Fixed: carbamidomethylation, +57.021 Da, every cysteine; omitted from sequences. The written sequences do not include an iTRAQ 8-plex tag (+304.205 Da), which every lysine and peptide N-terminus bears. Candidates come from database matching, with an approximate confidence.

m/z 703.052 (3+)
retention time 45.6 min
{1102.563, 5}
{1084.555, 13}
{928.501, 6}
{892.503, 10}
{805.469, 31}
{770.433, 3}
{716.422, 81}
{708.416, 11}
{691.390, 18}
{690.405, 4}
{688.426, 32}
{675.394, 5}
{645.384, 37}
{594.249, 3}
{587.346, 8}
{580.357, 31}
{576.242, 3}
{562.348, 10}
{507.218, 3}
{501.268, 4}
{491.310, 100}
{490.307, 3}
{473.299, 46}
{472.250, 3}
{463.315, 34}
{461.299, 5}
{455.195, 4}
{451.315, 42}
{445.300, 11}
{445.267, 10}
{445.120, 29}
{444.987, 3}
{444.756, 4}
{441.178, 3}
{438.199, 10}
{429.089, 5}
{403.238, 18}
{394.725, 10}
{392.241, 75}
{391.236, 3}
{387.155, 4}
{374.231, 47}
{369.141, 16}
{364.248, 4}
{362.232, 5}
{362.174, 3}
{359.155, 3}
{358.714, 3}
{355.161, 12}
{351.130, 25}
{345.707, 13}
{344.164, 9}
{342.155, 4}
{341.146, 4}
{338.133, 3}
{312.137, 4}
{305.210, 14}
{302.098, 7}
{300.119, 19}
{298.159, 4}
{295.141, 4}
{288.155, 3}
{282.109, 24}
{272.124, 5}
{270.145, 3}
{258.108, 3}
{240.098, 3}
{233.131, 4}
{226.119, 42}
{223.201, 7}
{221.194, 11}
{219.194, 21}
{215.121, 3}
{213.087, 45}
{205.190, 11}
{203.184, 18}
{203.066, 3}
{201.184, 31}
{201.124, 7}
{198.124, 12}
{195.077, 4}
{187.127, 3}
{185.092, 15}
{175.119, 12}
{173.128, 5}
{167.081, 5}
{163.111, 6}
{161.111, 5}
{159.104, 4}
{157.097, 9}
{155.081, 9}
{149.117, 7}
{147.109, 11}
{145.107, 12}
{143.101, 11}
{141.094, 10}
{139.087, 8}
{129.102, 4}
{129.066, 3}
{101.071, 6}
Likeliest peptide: SVPGAPDSSLSPQEK (prob. 0.99)
Modifications: only the fixed ones; Molecular formula: C77[13C]14H151N23[15N]2O31; Calculated mass: 2106.1418 Da; Bonds covered: 11 of 14
Peak identities: 101.071 = Q immonium, 129.066 = int GA, 155.081 = int PG, 157.097 = int SP-28, 167.081 = int SP-18, 173.128 = int SL-28, 185.092 = int SP, 198.124 = int PQ-28, 201.124 = int SL, 203.066 = int DS, 213.087 = int PD, 226.119 = int PQ, 240.098 = int QE-18, 258.108 = int QE, 270.145 = int SSL-18, 282.109 = int PDS-18, 288.155 = int SSL, 300.119 = int PDS, 305.210 = whole tag, 341.146 = int GAPD, 345.707 = y3-18^2, 355.161 = int PQE, 364.248 = a1, 387.155 = int PDSS, 392.241 = b1, 394.725 = y4-17^2, 403.238 = y4^2, 438.199 = int PGAPD, 451.315 = y1, 463.315 = a2, 473.299 = b2-18, 491.310 = b2, 562.348 = y2-18, 580.357 = y2, 645.384 = b4, 688.426 = a5, 690.405 = y3-18, 691.390 = y3-17, 708.416 = y3, 716.422 = b5, 805.469 = y4, 892.503 = y5, 928.501 = b7, 1084.555 = b9-18, 1102.563 = b9

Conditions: The sample material stems from Rattus rattus. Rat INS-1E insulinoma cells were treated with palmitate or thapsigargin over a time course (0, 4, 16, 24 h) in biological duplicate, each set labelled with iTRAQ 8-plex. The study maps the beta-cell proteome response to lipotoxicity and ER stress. Sample details: material: INS-1E insulinoma cells; strain: INS-1E. Enzyme: trypsin. Which instrument and fragmentation? LTQ Orbitrap Velos and HCD.